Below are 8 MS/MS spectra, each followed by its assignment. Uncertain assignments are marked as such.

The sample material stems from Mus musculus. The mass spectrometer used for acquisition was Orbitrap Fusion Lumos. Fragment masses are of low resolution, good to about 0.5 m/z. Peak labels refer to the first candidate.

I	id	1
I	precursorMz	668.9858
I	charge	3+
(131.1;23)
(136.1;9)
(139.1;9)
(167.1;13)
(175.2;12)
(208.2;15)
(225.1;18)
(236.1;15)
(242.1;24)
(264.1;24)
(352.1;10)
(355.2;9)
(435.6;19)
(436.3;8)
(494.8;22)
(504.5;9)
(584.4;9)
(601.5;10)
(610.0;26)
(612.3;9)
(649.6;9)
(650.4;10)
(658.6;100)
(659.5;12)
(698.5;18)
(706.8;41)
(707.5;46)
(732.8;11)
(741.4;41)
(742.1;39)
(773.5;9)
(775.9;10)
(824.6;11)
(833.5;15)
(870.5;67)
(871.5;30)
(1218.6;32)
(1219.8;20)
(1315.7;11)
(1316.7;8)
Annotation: {"175.2": "y1 +R", "773.5": "y6", "870.5": "y7 +P", "504.5": "y8 2+ +H", "1218.6": "y10 +PN", "610.0": "y10 2+", "1315.7": "y11 +P", "658.6": "y11 2+", "706.8": "y12 2+ +P", "242.1": "b2 +IQ", "741.4": "y13-H3PO4 2+", "833.5": "b15-H2O 2+ or y15-H3PO4 2+", "871.5": "y7 iso1", "1219.8": "y10 iso1", "1316.7": "y11 iso1"}
Candidate: IQPSS(ph)PPPNHPSNHLFR (confidence 0.95); or IQPS(ph)SPPPNHPSNHLFR (confidence 0.05)
Theoretical neutral mass: 2003.9367 Da | Mass error: -0.6 ppm | Cleavages seen: 8 of 16

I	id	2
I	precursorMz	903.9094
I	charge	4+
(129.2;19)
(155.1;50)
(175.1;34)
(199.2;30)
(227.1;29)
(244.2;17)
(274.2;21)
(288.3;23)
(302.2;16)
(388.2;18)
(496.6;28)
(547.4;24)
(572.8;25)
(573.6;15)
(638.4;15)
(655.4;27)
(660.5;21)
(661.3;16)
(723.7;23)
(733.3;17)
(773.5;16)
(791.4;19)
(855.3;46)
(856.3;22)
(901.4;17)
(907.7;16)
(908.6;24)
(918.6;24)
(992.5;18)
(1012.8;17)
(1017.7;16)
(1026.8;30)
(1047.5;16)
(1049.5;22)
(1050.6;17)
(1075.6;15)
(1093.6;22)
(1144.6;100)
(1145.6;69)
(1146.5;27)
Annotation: none
Candidate: no confident match

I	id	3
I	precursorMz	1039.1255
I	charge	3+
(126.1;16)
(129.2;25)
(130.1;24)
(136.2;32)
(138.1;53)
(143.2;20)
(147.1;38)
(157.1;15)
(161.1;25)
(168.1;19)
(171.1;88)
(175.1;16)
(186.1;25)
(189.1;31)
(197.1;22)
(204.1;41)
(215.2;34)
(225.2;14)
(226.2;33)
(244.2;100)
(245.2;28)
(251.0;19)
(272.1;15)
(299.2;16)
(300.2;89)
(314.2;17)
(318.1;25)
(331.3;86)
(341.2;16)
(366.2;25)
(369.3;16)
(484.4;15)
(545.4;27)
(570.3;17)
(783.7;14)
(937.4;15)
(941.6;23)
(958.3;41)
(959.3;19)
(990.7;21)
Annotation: none
Candidate: no confident match

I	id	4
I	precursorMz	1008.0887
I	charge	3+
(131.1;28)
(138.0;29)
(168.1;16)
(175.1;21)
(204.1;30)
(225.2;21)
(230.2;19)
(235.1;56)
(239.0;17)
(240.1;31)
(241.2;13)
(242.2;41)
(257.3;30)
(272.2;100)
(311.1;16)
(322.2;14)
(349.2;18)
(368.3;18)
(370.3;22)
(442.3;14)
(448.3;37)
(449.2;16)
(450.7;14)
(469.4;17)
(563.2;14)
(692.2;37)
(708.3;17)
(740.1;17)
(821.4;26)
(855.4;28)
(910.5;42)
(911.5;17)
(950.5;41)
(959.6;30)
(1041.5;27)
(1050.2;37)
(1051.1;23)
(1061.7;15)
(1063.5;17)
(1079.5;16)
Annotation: none
Candidate: unassigned

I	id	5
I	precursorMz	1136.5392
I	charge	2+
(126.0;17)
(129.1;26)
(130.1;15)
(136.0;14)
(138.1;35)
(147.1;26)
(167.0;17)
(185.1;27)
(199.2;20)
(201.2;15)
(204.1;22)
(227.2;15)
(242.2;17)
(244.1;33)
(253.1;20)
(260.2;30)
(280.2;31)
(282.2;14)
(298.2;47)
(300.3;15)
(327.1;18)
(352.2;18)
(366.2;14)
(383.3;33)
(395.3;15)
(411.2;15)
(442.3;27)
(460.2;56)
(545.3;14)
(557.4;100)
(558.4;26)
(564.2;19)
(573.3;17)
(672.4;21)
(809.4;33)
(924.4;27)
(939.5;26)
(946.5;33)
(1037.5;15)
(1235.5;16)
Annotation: {"147.1": "y1 +K", "260.2": "y2 +I", "557.4": "y5 +PSI", "939.5": "y9", "460.2": "b4", "573.3": "b5 +I", "809.4": "b7 +VH", "924.4": "b8 +D", "1037.5": "b9 +L", "129.1": "y1-H2O", "242.2": "y2-H2O", "199.2": "b2-H2O", "327.1": "b3-H2O", "545.3": "a5", "442.3": "b4-H2O or y4-H2O", "672.4": "y6 or b6", "1235.5": "b11-H3PO4 or y11", "558.4": "y5 iso1"}
Candidate: DTQDIVHDLES(ph)PGIDPSIIK (confidence 0.98)
Theoretical neutral mass: 2271.0672 Da | Mass error: -1.5 ppm | Cleavages seen: 9 of 19

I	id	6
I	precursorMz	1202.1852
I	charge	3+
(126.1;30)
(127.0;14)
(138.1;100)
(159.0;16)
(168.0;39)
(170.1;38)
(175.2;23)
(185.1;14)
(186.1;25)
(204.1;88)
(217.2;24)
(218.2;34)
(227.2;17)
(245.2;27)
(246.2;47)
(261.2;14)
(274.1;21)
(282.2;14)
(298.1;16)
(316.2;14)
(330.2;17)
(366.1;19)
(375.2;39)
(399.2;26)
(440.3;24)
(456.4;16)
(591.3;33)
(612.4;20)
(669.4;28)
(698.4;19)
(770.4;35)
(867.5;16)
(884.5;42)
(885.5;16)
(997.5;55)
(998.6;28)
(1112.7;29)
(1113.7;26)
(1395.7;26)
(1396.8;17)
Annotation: none
Candidate: unassigned

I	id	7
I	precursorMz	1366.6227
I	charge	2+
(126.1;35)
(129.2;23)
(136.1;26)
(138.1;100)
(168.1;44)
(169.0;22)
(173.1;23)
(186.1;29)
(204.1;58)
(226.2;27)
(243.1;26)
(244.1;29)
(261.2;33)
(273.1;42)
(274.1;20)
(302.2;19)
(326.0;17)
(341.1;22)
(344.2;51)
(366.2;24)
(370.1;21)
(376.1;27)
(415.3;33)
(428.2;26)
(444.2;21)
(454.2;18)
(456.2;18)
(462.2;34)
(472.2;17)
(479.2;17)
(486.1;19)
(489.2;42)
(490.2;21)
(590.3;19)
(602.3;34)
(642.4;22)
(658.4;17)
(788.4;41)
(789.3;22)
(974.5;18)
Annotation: none
Candidate: none found

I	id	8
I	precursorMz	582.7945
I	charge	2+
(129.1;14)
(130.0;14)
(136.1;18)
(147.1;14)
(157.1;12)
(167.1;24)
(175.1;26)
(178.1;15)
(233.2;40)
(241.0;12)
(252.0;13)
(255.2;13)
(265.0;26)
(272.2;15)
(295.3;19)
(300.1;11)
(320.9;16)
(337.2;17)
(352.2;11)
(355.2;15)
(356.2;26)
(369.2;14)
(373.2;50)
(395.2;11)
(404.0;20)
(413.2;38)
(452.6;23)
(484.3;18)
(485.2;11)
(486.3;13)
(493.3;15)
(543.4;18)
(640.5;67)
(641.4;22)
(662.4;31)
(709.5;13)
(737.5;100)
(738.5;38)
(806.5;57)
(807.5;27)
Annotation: {"175.1": "y1 +R", "373.2": "y3 +PT", "486.3": "y4 +L", "543.4": "y5 +G", "272.2": "y5 2+", "640.5": "y6 +P", "320.9": "y6 2+", "157.1": "y1-H2O", "356.2": "y3-NH3", "709.5": "y7-H3PO4", "806.5": "y8-H3PO4", "233.2": "a2", "355.2": "y3-H2O or y7-H3PO4 2+", "641.4": "y6 iso1"}
Candidate: LFPS(ph)PGLPTR (confidence 0.99)
Theoretical neutral mass: 1163.5740 Da | Mass error: +0.4 ppm | Cleavages seen: 5 of 9